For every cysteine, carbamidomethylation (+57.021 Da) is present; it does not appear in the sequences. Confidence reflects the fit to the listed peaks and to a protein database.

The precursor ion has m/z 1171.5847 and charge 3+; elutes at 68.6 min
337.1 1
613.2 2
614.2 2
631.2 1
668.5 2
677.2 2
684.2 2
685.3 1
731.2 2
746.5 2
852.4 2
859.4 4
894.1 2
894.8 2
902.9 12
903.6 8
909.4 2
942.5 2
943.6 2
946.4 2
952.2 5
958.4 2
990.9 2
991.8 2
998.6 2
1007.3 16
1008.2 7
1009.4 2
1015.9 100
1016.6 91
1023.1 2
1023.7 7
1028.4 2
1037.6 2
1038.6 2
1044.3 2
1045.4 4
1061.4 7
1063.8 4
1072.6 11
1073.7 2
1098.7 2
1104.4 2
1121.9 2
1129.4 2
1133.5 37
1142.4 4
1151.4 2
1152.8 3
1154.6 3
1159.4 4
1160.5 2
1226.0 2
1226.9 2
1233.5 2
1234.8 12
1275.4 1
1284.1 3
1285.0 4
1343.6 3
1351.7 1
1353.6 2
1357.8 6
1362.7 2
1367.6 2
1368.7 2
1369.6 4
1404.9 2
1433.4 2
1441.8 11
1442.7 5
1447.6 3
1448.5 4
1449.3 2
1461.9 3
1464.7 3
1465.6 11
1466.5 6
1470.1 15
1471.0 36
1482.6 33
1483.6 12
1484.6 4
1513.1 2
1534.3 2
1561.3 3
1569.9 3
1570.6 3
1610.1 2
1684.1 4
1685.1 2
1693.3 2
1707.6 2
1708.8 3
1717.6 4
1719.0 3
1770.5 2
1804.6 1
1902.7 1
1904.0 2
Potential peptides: {"DSENKGPAFVNPLIPESPEEEELFRQGELNK": "99%"}
Modified residues: none
Calculated mass: 3511.7107 Da
Explained intensity: 52%
Bonds covered: 11 of 30
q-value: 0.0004
Protein's organism: Homo sapiens
Observed mass: 3511.732 Da
Marked peaks: {"y14": 1717.6, "y14++": 859.4, "y15++": 902.9, "y17++": 1015.9, "y18++": 1072.6, "y21++": 1234.8, "y22++": 1284.1, "y23++": 1357.8, "y25++": 1441.8, "y26++": 1470.1, "y30+++": 1133.5, "b9": 946.4, "b10": 1045.4, "b11": 1159.4, "b13": 1369.6, "b14": 1482.6, "b16": 1708.8, "y16-H2O++": 958.4, "b11-NH3": 1142.4, "b14-H2O": 1464.7, "b14-NH3": 1465.6, "b28-H2O++": 1561.3, "y17-H2O++ or y17-NH3++": 1007.3, "b11 isotope": 1160.5, "b14-NH3 isotope": 1466.5, "b14 isotope": 1483.6}

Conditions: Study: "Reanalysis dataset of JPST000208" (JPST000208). The specimen is from Homo sapiens. Recorded for this sample: material: cultured cells; health: colorectal cancer; mixed cell lines: SW480 (non-metastatic) and SW620 (metastatic). Digestion enzyme: trypsin. Instrument | LTQ Orbitrap Velos. Low-resolution MS/MS; allow 0.5 m/z on fragment masses.